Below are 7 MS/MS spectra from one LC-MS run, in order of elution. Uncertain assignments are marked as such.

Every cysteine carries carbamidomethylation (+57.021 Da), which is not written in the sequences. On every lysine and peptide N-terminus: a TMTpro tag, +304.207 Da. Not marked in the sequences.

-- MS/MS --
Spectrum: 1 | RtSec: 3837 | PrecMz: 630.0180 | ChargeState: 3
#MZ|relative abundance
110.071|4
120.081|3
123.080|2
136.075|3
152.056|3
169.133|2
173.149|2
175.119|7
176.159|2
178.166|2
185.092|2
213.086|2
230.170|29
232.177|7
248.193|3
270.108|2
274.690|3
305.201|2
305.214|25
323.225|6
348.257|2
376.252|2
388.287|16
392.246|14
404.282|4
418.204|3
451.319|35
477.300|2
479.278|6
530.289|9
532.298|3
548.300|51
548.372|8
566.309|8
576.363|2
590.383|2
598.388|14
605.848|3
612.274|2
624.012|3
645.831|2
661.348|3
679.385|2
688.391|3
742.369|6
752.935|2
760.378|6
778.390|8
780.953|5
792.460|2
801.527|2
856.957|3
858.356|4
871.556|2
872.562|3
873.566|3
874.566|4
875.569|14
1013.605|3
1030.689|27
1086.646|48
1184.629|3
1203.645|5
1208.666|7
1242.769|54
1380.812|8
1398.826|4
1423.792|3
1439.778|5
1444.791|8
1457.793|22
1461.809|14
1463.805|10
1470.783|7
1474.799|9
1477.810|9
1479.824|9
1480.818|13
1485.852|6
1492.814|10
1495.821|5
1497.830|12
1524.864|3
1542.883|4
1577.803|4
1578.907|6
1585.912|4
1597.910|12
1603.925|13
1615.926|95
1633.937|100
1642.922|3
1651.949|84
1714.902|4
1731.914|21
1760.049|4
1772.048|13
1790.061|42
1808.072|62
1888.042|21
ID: SSS(+79.97)PDKFK, very strong
Modified residues: phosphorylation on S3
Elemental formula: C63[13C]21H138N13[15N]6O26P
Explained intensity: 23%
Bond coverage: 6 of 7
Organism: Mus musculus
Observed mass: 1887.032 Da
Order not shown by the fragments: P4-D5
Interpreted peaks:
y1 +K: 451.32
y2 +F: 598.39
y3 +K: 1030.69
y5 +PD: 1242.77
b1 +S: 392.25
b2 +S: 479.28
b5 +S(+79.97)PD: 858.36
b6++ +K: 645.83
y7-H3PO4: 1398.83
b3-H3PO4: 548.30
b5-H3PO4: 760.38
parent-H2O+++: 624.01
parent: 1888.04
imm(F): 120.08
intact tag: 305.21

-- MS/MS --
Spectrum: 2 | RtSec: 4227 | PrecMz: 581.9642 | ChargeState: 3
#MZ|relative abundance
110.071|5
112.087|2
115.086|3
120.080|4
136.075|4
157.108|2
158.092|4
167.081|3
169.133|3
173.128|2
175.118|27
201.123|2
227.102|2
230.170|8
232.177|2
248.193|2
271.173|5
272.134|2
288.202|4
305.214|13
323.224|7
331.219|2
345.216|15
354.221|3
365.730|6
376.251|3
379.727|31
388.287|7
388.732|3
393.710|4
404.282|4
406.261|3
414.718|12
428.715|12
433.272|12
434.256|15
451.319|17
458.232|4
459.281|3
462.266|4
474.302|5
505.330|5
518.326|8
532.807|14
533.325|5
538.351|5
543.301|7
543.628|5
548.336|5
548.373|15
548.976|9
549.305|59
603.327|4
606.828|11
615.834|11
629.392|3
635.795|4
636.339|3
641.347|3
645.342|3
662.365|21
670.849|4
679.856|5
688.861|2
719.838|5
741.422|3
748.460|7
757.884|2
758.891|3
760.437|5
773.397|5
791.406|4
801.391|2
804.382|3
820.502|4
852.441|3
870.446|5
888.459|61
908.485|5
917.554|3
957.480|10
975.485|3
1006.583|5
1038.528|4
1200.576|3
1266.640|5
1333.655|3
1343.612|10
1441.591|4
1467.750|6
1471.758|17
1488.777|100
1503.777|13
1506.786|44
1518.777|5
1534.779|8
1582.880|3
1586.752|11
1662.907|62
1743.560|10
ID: EVRS(+79.97)PEGMVSLR, very strong
Modified residues: phosphorylation on S4
Elemental formula: C64[13C]7H124N19[15N]2O25PS
Explained intensity: 37%
Bond coverage: 9 of 11
Organism: Mus musculus
Observed mass: 1742.871 Da
Order not shown by the fragments: G7-M8, V9-S10
Interpreted peaks:
y1 +R: 175.12
y2 +L: 288.20
y4 +VS: 474.30
y6 +GM: 662.37
y7 +E: 791.41
y8 +P: 888.46
b1 +E: 434.26
b2 +V: 533.33
b3++ +R: 345.22
b4++ +S(+79.97): 428.72
b8++: 635.80
y1-H2O: 157.11
y1-NH3: 158.09
y2-NH3: 271.17
y6-NH3: 645.34
y7-H2O: 773.40
y8-H2O: 870.45
y9-H3PO4: 957.48
y11-H3PO4++: 606.83
b4-H3PO4++: 379.73
b9-H3PO4++: 636.34
b10-H3PO4++: 679.86
b10-H2O++: 719.84
a1: 406.26
a2: 505.33
parent-H3PO4+++: 549.31
imm(R-NH3): 112.09
intact tag: 305.21

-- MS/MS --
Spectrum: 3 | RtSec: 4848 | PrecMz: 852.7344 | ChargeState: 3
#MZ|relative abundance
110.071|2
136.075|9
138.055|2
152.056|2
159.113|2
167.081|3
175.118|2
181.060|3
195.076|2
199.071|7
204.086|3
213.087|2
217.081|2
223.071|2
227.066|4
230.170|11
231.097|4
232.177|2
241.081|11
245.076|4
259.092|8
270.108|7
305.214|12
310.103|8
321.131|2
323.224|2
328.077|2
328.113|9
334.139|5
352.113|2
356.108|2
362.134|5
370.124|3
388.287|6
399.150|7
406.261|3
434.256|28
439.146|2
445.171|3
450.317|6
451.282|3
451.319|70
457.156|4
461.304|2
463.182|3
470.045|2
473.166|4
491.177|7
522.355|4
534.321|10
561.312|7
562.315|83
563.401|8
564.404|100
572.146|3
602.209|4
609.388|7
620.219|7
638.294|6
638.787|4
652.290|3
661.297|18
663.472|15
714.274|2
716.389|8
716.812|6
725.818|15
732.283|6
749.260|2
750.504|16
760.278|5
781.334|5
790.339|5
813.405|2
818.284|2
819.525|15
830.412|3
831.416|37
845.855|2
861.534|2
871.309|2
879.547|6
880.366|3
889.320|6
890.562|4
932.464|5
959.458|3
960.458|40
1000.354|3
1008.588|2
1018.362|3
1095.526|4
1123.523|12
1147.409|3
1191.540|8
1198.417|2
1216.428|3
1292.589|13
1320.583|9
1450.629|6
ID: EQPGDEYS(+79.97)EEEESVLK, very strong
Modified residues: phosphorylation on S8
Elemental formula: C94[13C]14H169N20[15N]4O44P
Explained intensity: 62%
Bond coverage: 12 of 15
Organism: Mus musculus
Observed mass: 2555.181 Da
Order not shown by the fragments: P3-G4, S8-E10
Interpreted peaks:
y1 +K: 451.32
y2 +L: 564.40
y3 +V: 663.47
y4 +S: 750.50
y5 +E: 879.55
y6 +E: 1008.59
b1 +E: 434.26
b2 +Q: 562.32
b4 +PG: 716.39
b5 +D: 831.42
b6 +E: 960.46
b7 +Y: 1123.52
y5-H2O: 861.53
b5-H2O: 813.41
b10-H3PO4: 1450.63
a1: 406.26
a2: 534.32
a6: 932.46
a7: 1095.53
int. ES-H2O: 199.07
int. ES: 217.08
int. DE-H2O: 227.07
int. EE-CO: 231.10
int. EE-H2O: 241.08
int. DE: 245.08
int. EE: 259.09
int. PGD: 270.11
int. PGDE: 399.15
imm(Y): 136.08
intact tag: 305.21

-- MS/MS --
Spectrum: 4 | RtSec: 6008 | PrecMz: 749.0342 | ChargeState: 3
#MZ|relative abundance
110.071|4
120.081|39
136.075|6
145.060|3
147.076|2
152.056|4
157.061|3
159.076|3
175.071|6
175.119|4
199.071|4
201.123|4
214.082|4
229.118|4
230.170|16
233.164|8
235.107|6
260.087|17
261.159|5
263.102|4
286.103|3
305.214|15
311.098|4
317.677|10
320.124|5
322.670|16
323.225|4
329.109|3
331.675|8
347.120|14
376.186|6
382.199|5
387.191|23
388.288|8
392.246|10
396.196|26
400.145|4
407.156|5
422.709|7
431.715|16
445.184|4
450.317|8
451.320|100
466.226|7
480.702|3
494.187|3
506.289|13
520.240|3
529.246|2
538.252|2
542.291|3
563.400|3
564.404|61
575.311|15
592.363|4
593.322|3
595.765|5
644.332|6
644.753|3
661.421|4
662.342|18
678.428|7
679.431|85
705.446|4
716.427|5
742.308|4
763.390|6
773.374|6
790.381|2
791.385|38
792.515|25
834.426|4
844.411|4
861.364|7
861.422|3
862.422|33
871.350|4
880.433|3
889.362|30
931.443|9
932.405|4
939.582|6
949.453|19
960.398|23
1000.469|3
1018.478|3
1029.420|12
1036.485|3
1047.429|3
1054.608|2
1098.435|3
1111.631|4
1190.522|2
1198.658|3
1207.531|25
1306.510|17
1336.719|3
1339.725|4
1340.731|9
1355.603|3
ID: SNSS(+79.97)EASSGDFLDLK, weak; SNS(+79.97)SEASSGDFLDLK, very weak
These differ only in where the modification sits.
Organism: Mus musculus
Observed mass: 2244.081 Da
Interpreted peaks for the leading candidate:
y1 +K: 451.32
y2 +L: 564.40
y3 +D: 679.43
y4 +L: 792.52
y5 +F: 939.58
y6 +D: 1054.61
y7 +G: 1111.63
y8 +S: 1198.66
b1 +S: 392.25
b2 +N: 506.29
b3 +S: 593.32
b5 +S(+79.97)E: 889.36
b6 +A: 960.40
b7 +S: 1047.43
b10 +SGD: 1306.51
y3-H2O: 661.42
b3-H2O: 575.31
b4-H3PO4: 662.34
b4-H2O: 742.31
b5-H3PO4: 791.39
b5-H2O: 871.35
b6-H3PO4: 862.42
b7-H3PO4: 949.45
b7-H2O: 1029.42
b8-H3PO4: 1036.49
b11-H3PO4: 1355.60
a5: 861.36
a6: 932.41
int. SG: 145.06
int. SS-CO: 147.08
int. SS-H2O: 157.06
int. AS: 159.08
int. SS: 175.07
int. LD-CO: 201.12
int. LD: 229.12
int. FL-CO: 233.16
int. DF-CO: 235.11
int. SGD: 260.09
int. FL: 261.16
int. DF: 263.10
int. GDF: 320.12
int. SSGD: 347.12
int. DFL: 376.19
int. SGDF: 407.16
imm(F): 120.08
intact tag: 305.21

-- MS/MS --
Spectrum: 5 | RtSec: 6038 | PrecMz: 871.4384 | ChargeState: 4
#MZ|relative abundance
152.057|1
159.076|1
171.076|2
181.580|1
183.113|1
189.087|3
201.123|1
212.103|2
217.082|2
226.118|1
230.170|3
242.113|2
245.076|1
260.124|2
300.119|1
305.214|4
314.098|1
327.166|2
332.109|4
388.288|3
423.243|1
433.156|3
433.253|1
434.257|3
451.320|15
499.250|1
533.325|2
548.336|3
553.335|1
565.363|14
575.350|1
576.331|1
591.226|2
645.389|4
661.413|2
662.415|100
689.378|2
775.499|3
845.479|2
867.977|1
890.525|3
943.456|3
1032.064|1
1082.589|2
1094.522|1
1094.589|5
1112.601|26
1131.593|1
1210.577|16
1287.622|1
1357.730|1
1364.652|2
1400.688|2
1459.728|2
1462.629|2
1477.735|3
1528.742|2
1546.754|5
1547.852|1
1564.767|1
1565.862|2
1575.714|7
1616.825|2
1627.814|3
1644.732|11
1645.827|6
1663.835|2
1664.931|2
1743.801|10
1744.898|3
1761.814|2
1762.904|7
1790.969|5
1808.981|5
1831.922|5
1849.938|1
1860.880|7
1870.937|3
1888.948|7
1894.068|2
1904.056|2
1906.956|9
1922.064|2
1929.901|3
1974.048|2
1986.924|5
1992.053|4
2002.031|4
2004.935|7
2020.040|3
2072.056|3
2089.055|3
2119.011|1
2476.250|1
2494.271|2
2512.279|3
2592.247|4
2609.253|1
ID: EVS(+79.97)SRPST(+79.97)PGLSVVSGISATSEDIPNK, weak; EVSS(+79.97)RPST(+79.97)PGLSVVSGISATSEDIPNK, very weak; EVS(+79.97)SRPS(+79.97)TPGLSVVSGISATSEDIPNK, very weak; EVSS(+79.97)RPS(+79.97)TPGLSVVSGISATSEDIPNK, very weak
These differ only in where the modification sits.
Organism: Mus musculus
Observed mass: 3481.724 Da
Interpreted peaks for the leading candidate:
y1 +K: 451.32
y2 +N: 565.36
y3 +P: 662.42
y4 +I: 775.50
y5 +D: 890.53
b1 +E: 434.26
b2 +V: 533.33
b5 +S(+79.97)SR: 943.46
b10: 1462.63
b11 +L: 1575.71
b13 +SV: 1761.81
b14 +V: 1860.88
b16 +SG: 2004.94
y2-NH3: 548.34
y3-NH3: 645.39
b4-H3PO4: 689.38
b5-H3PO4: 845.48
b5-H3PO4++: 423.24
b8-H3PO4: 1210.58
b10-H3PO4: 1364.65
b11-H3PO4: 1477.74
b12-H3PO4: 1564.77
b12-H2O: 1644.73
b13-H3PO4: 1663.84
b13-H2O: 1743.80
b14-H3PO4: 1762.90
b15-H3PO4: 1849.94
b15-H2O: 1929.90
b16-H3PO4: 1906.96
b16-H2O: 1986.92
b17-H3PO4: 2020.04
b18-NH3++: 1094.52
int. SA: 159.08
int. TS-H2O: 171.08
int. LS-H2O: 183.11
int. TS: 189.09
int. LS: 201.12
int. PN: 212.10
int. SE: 217.08
int. SAT-H2O: 242.11
int. ED: 245.08
int. SAT: 260.12
int. SED-H2O: 314.10
int. SED: 332.11
int. TSED: 433.16
int. PGLSVV: 553.34
intact tag: 305.21

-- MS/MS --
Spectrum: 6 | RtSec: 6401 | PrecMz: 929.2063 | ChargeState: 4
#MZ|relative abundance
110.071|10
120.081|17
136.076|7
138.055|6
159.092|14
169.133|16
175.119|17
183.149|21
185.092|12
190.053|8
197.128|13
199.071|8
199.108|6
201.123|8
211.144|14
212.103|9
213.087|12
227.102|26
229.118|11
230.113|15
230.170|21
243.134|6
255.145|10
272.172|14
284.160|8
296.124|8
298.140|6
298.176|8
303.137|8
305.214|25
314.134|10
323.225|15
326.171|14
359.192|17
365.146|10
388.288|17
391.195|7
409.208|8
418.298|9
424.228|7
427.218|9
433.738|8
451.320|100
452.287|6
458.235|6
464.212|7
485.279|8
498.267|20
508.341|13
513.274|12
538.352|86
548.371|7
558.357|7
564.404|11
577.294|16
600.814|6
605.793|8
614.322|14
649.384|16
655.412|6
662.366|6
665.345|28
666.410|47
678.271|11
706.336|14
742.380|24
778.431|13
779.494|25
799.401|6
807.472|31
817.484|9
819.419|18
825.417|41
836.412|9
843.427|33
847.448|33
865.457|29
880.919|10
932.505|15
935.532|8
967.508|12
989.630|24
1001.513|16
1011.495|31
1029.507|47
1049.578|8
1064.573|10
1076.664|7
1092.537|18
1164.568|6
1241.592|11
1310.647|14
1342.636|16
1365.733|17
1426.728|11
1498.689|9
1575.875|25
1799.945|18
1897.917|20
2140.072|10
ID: ASSDLSIASSEEDKLS(+79.97)QNACILESVSER, weak; ASSDLSIASS(+79.97)EEDKLSQNACILESVSER, very weak; ASSDLSIAS(+79.97)SEEDKLSQNACILESVSER, very weak
These differ only in where the modification sits.
Organism: Mus musculus
Observed mass: 3712.796 Da
Interpreted peaks for the leading candidate:
y1 +R: 175.12
y3 +SE: 391.20
y5 +SV: 577.29
y6 +E: 706.34
y7 +L: 819.42
y8 +I: 932.51
y9 +C: 1092.54
b4: 665.35
b5 +L: 778.43
b6 +S: 865.46
b8 +IA: 1049.58
b6-H2O: 847.45
intact tag: 305.21

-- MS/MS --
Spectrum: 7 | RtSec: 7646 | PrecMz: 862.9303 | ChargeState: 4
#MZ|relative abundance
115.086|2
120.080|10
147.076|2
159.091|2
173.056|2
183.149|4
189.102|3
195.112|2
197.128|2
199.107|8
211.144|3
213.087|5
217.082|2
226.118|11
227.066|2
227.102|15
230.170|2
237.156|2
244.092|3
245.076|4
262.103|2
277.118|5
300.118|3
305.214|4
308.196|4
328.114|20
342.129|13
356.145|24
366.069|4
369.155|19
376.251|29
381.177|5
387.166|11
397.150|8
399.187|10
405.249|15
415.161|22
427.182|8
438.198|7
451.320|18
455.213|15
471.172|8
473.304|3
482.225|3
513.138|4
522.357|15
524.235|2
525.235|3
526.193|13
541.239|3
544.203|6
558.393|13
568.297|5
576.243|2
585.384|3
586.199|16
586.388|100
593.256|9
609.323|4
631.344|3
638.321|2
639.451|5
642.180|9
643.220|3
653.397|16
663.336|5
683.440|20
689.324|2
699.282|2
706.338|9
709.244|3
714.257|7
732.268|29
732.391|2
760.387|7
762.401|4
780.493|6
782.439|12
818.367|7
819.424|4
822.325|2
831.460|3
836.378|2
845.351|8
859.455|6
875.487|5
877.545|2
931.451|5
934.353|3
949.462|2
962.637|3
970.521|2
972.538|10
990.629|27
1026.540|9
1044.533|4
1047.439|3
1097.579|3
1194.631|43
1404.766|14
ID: APLPPPLPEEVIPQPDSS(+79.97)LEILPEDEDGA, weak; APLPPPLPEEVIPQPDS(+79.97)SLEILPEDEDGA, weak
These differ only in where the modification sits.
Organism: Mus musculus
Observed mass: 3447.692 Da
Interpreted peaks for the leading candidate:
y2 +GA: 147.08
y3 +D: 262.10
y7: 732.27
y8 +L: 845.35
b1 +A: 376.25
b2 +P: 473.30
b3 +L: 586.39
b4 +P: 683.44
b5 +P: 780.49
b6 +P: 877.55
b7 +L: 990.63
y3-H2O: 244.09
y7-H2O: 714.26
a3: 558.39
a7: 962.64
int. PDS: 300.12
int. PLP: 308.20
int. PED: 342.13
int. PEE: 356.15
int. PLPP: 405.25
int. PQPD: 438.20
int. PEEV: 455.21
int. PEDE: 471.17
int. PEEVI: 568.30
int. PEDED: 586.20
int. PPPLPE: 631.34
int. PEDEDG: 643.22
int. PPLPEE: 663.34
int. PDSS(+79.97)LE: 709.24
intact tag: 305.21

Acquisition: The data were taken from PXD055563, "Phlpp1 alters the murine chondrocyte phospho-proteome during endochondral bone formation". The biological source of the sample is Mus musculus. Conditions of this sample: material: chondrocytes; extract: phosphopeptide enriched (Fe-NTA); fraction: 04. Proteins were digested with trypsin. MS/MS acquired on Orbitrap Fusion Lumos.